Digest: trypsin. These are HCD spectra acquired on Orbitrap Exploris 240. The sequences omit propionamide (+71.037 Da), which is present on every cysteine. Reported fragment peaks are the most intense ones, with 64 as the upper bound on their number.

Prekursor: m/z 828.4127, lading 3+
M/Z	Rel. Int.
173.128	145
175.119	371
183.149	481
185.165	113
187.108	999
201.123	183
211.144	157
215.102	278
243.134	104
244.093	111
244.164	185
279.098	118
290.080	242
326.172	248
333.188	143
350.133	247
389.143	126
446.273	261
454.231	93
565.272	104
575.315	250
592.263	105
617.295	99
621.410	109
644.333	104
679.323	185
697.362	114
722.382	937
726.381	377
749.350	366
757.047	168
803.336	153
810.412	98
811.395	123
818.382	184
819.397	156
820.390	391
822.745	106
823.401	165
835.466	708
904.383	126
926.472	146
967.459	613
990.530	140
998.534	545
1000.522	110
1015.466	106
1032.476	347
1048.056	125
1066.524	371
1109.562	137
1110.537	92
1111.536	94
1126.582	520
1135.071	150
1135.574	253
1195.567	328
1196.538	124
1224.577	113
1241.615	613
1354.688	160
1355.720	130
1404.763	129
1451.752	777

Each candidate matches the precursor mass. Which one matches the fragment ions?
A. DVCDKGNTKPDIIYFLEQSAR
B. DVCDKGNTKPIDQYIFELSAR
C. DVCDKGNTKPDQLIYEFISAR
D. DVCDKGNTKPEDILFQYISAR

Option B, DVCDKGNTKPIDQYIFELSAR.

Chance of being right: 0.99
Annotation:
a2 187.11
y6 722.38
y12 1451.75
y7 835.47
y10 1241.62
y8 998.53
y9 1126.58
internal PI-CO 183.15
y12++ 726.38
y1 175.12
b9 1032.48
b2 215.10
y4 446.27
y19++ iso1 1135.57
y5 575.32
internal PID 326.17
internal CD 290.08
b12++ 679.32
internal LS 201.12
y19+++ 757.05
y11 1354.69
internal PI 211.14
b7 803.34
y19++ 1135.07
y16++ 926.47
internal LS-CO 173.13
y3 333.19
y17++ 990.53
y9-NH3 1109.56
b3 389.14
b8 904.38
y18++ 1048.06
y10-NH3 1224.58
internal DQ 244.09
precursor-NH3+++ 822.75
internal EL 243.13
b10++ 565.27
internal PIDQY 617.30
internal PIDQ 454.23
b19-H2O++ 1110.54
Apparently also in the isolation window: YDALEVFAGSGTSGQR, 2+, precursor 829.39. Ions: b2 279.10, b3 350.13, b5 592.26, y8 749.35, y9 820.39, y10 967.46, y11 1066.52, y12 1195.57